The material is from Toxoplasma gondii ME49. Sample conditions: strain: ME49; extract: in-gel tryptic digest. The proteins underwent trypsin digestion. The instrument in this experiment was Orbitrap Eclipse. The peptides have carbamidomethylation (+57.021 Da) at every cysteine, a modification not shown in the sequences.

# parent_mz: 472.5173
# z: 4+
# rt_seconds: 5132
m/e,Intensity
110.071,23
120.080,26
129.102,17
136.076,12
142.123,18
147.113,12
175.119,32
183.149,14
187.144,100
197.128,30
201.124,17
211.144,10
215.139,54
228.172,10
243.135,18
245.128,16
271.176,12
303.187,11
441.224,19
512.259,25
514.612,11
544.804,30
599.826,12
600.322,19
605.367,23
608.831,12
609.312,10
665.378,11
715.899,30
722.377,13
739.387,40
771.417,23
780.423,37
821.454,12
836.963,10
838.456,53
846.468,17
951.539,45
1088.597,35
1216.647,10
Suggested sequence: ITLETLQHLVNLAHER
Probability: 99%
PTMs: none
Mass error: +1.4 ppm
Matched intensity: 72%
Protein match: Glucose-6-phosphate isomerase (GPI, S8FBB6)
Species: Toxoplasma gondii
Residues the ladder does not order: I1-T2, N11-L12, H14-E15
Ions assigned:
* 110.07 = imm. H
* 175.12 = y1
* 187.14 = a2
* 197.13 = b2-H2O
* 215.14 = b2
* 243.14 = int. LE
* 441.22 = y3
* 512.26 = y4
* 544.80 = y9++
* 599.83 = y10-H2O++
* 600.32 = y10-NH3++
* 608.83 = y10++
* 665.38 = y11++
* 715.90 = y12++
* 739.39 = y6
* 771.42 = y13-H2O++
* 780.42 = y13++
* 836.96 = y14++
* 838.46 = y7
* 951.54 = y8
* 1088.60 = y9
* 1216.65 = y10